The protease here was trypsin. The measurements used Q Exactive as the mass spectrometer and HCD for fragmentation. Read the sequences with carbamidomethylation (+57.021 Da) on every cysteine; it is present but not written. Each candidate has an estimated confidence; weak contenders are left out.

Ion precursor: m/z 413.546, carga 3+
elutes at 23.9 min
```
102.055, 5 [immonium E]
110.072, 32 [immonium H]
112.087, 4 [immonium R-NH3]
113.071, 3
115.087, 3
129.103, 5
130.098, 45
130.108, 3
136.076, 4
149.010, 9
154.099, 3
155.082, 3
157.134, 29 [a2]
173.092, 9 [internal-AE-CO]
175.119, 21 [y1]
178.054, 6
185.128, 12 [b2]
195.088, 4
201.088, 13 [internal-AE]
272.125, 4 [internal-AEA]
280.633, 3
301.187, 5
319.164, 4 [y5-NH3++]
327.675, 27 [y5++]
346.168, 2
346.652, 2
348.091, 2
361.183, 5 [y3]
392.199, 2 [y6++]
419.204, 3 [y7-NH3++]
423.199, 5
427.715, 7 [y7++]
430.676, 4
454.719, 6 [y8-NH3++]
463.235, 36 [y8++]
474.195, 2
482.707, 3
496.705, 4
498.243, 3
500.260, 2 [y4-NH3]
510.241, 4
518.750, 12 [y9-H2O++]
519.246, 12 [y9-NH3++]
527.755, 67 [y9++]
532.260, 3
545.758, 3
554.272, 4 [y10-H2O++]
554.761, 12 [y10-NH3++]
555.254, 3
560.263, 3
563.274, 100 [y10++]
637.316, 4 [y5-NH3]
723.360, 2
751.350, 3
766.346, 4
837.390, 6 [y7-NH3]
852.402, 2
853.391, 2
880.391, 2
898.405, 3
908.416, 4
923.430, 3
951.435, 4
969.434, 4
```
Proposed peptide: IAEAAEHRGER
How sure: confident
Calculated mass: 1237.6163 Da; Explained intensity: 72%; Bond coverage: 8 of 10; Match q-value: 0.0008; Stretches of unproven order: H7-R8, G9-E10